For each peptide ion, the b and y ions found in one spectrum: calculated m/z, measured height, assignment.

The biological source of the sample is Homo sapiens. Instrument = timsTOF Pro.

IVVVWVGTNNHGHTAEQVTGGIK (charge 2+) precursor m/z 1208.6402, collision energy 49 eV
BEGIN PEAKS
> 312.228 100 "b3"
> 475.287 55 "y5"
> 597.376 16 "b5"
> 902.494 10 "y9"
> 1334.681 35 "y13"
> 1448.724 47 "y14"
END PEAKS

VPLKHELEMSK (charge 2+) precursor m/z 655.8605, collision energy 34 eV
BEGIN PEAKS
> 438.307 61 "b4"
> 607.312 63 "y5"
> 736.355 77 "y6"
> 873.413 73 "y7"
> 946.536 83 "b8"
> 1001.508 46 "y8"
> 1077.576 49 "b9"
> 1114.593 100 "y9"
END PEAKS

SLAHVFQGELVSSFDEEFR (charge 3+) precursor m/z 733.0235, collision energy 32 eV
BEGIN PEAKS
> 409.219 62 "b4"
> 485.243 68 "b9++"
> 541.785 74 "b10++"
> 580.273 100 "y4"
> 614.796 57 "y10++"
> 695.299 51 "y5"
> 783.415 59 "b7"
> 840.436 42 "b8"
> 842.368 99 "y6"
> 845.391 19 "y14++"
> 929.400 56 "y7"
> 969.479 29 "b9"
> 1016.432 96 "y8"
> 1082.563 57 "b10"
> 1115.500 51 "y9"
END PEAKS

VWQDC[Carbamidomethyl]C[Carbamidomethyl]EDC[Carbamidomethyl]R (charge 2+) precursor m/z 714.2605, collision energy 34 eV
BEGIN PEAKS
> 286.155 80 "b2"
> 335.150 100 "y2"
> 414.214 76 "b3"
> 739.250 48 "y5"
> 899.280 78 "y6"
> 1014.307 72 "y7"
> 1142.366 53 "y8"
END PEAKS

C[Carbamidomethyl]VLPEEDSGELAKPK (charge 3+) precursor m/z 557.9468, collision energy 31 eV
BEGIN PEAKS
> 244.166 77 "y2"
> 260.106 56 "b2"
> 372.261 47 "y3"
> 373.190 80 "b3"
> 415.243 70 "y8++"
> 443.298 100 "y4"
> 556.382 56 "y5"
> 599.286 47 "b5"
> 650.325 93 "y12++"
> 685.424 57 "y6"
> 706.867 51 "y13++"
> 742.446 89 "y7"
> 829.478 87 "y8"
> 944.505 8 "y9"
> 1073.547 46 "y10"
> 1202.590 57 "y11"
> 1299.643 18 "y12"
END PEAKS

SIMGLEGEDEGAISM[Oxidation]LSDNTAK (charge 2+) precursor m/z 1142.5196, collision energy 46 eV
BEGIN PEAKS
> 389.185 86 "b4"
> 502.269 40 "b5"
> 548.267 77 "y5"
> 748.384 78 "y7"
> 817.376 100 "b8"
> 895.419 78 "y8"
> 932.403 66 "b9"
> 982.451 80 "y9"
> 1095.535 42 "y10"
> 1189.504 43 "b12"
> 1302.588 53 "b13"
> 1352.636 77 "y13"
> 1467.663 52 "y14"
> 1649.740 89 "b16"
END PEAKS

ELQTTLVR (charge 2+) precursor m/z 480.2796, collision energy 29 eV
BEGIN PEAKS
> 274.187 41 "y2"
> 472.240 22 "b4"
> 488.319 29 "y4"
> 589.367 11 "y5"
> 686.372 100 "b6"
> 785.440 10 "b7"
END PEAKS

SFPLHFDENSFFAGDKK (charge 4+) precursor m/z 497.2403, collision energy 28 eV
BEGIN PEAKS
> 275.208 53 "y2"
> 390.235 56 "y3"
> 447.256 27 "y4"
> 518.293 25 "y5"
> 665.362 100 "y6"
> 729.372 40 "b6"
> 771.355 53 "y13++"
> 812.430 6 "y7"
> 899.462 43 "y8"
END PEAKS

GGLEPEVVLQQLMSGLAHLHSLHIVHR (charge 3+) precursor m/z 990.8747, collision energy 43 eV
BEGIN PEAKS
> 524.330 35 "y4"
> 774.473 58 "y6"
> 788.945 100 "y14++"
> 1095.607 63 "y19++"
> 1145.142 6 "y20++"
> 1194.676 45 "y21++"
> 1307.724 57 "y23++"
END PEAKS

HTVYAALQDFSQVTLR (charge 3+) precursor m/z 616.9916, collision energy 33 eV
BEGIN PEAKS
> 389.251 90 "y3"
> 488.319 83 "y4"
> 501.246 62 "b4"
> 572.283 98 "b5"
> 616.378 63 "y5"
> 643.320 100 "b6"
> 703.410 89 "y6"
> 756.396 78 "y13++"
> 756.404 91 "b7"
> 856.454 92 "y15++"
> 965.505 88 "y8"
> 999.489 52 "b9"
END PEAKS

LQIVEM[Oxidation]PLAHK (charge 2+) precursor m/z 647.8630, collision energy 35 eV
BEGIN PEAKS
> 242.150 43 "b2"
> 284.172 70 "y2"
> 355.209 100 "y3"
> 355.234 93 "b3"
> 565.346 44 "y5"
> 583.345 63 "b5"
> 712.381 55 "y6"
> 841.424 44 "y7"
> 940.492 70 "y8"
> 940.517 58 "b8"
> 1053.576 97 "y9"
END PEAKS

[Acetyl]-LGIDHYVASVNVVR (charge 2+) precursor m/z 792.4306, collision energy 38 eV
BEGIN PEAKS
> 586.367 84 "y5"
> 673.399 99 "y6"
> 741.357 45 "b6"
> 744.436 69 "y7"
> 840.425 45 "b7"
> 843.505 100 "y8"
> 998.494 46 "b9"
> 1097.563 78 "b10"
END PEAKS

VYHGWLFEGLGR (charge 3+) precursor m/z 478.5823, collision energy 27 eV
BEGIN PEAKS
> 232.140 74 "y2"
> 400.198 83 "b3"
> 402.246 100 "y4"
> 457.219 52 "b4"
> 531.289 92 "y5"
> 643.299 85 "b5"
> 678.357 49 "y6"
> 756.383 48 "b6"
> 903.451 70 "b7"
END PEAKS